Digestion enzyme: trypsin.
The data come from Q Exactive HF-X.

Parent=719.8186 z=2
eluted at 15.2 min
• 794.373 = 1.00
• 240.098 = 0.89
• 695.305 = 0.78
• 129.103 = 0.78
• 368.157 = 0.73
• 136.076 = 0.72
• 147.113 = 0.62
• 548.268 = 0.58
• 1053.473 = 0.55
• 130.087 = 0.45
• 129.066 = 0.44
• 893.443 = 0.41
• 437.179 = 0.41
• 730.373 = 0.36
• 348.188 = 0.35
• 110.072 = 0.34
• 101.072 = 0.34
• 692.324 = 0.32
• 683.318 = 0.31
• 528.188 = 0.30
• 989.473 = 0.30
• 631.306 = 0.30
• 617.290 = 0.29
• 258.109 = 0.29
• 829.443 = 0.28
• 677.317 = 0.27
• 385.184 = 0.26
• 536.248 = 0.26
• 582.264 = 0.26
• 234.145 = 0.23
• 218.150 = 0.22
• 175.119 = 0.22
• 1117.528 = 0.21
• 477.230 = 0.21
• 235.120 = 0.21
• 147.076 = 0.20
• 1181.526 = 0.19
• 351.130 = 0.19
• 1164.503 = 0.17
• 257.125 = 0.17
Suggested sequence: EQQC[Carbamidomethyl]VVM[Oxidation]AENSK (0.99)
Mods: carbamidomethylation on C4 and oxidation on M7 | Formula: C56H95N17O23S2 | Calculated mass: 1437.6228 Da | Error: -0.1 ppm | Explained intensity: 70% | Cleavages seen: 10 of 11 | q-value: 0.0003 | Observed mass: 1437.623 Da
Ion assignments: 101.072 imm(Q); 129.103 y1-H2O; 130.087 y1-NH3; 147.113 y1; 234.145 y2; 240.098 b2-H2O; 257.125 int. QQ; 258.109 b2; 348.188 y3; 368.157 b3-H2O; 477.230 y4; 528.188 b4-H2O; 548.268 y5; 582.264 y10-H2O²⁺; 631.306 y6-CH4SO; 695.305 y6; 730.373 y7-CH4SO; 794.373 y7; 829.443 y8-CH4SO; 893.443 y8; 989.473 y9-CH4SO; 1053.473 y9; 1117.528 y10-CH4SO; 1164.503 y10-NH3; 1181.526 y10